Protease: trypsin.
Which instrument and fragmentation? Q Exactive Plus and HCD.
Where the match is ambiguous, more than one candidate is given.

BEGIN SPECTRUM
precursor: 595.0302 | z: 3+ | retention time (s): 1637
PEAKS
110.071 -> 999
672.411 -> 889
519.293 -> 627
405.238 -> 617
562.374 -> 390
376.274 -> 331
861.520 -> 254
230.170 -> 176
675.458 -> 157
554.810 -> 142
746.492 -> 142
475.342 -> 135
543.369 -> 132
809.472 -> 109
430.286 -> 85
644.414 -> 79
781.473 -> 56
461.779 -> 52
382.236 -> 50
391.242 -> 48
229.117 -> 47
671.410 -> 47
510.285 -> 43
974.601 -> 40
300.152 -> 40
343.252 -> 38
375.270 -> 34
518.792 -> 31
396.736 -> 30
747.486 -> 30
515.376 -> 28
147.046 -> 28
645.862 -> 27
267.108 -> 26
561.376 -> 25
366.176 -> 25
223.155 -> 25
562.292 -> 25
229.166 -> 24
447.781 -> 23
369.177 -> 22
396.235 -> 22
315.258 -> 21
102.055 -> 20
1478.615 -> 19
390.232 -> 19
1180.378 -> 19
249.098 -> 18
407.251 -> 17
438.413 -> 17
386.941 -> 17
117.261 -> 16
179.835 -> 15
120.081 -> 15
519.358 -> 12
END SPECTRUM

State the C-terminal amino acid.
K = lysine.

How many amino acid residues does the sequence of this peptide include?
Peptide length = 12 residues.

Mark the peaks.
376.274 = y1 | 475.342 = y2 | 562.374 = y3 | 675.458 = y4 | 746.492 = y5 | 861.520 = y6 | 974.601 = y7 | 343.252 = b1 | 430.286 = b2 | 543.369 = b3 | 672.411 = b4 | 809.472 = b5 | 405.238 = b5++ | 461.779 = b6++ | 519.293 = b7++ | 554.810 = b8++ | 396.235 = b5-H2O++ | 510.285 = b7-H2O++ | 645.862 = b10-H2O++ | 315.258 = a1 | 515.376 = a3 | 644.414 = a4 | 781.473 = a5 | 229.117 = int. ID | 249.098 = int. EH-H2O | 267.108 = int. EH | 300.152 = int. IDA | 366.176 = int. HID | 102.055 = imm. E | 110.071 = imm. H | 230.170 = intact tag

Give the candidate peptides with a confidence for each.
(+229.16)-ISLEHIDALSVK(+229.16) (0.99)

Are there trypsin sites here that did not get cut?
None were missed.

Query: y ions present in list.
y1, y2, y3, y4, y5, y6 and y7.